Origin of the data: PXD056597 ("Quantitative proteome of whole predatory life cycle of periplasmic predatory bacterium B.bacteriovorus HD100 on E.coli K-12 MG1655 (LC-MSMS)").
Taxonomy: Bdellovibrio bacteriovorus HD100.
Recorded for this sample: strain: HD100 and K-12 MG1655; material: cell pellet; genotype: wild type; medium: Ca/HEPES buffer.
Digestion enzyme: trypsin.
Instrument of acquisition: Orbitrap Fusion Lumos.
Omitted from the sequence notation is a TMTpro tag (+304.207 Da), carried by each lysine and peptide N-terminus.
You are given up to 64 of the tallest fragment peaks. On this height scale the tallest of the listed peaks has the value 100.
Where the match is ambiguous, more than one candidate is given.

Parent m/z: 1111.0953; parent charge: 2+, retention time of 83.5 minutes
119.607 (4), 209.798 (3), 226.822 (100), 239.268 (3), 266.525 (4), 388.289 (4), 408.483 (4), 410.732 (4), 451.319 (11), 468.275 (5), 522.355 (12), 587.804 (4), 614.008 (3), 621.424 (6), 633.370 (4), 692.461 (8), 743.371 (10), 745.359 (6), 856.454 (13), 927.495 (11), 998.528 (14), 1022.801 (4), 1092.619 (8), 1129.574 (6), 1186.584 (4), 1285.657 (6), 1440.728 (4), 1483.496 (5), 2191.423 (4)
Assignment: YGSMIAAMGVEDAVAK (75%); alternatively YGSMLAAMGVEDAVAK (25%)
The sequence fits with Ile and with Leu.
Observed mass: 2220.176 Da
Fragment ions (first sequence): 451.319 (y1), 522.355 (y2), 621.424 (y3), 692.461 (y4), 1092.619 (y8), 468.275 (b1), 743.371 (b4), 856.454 (b5), 927.495 (b6), 998.528 (b7), 1129.574 (b8), 1186.584 (b9), 1285.657 (b10)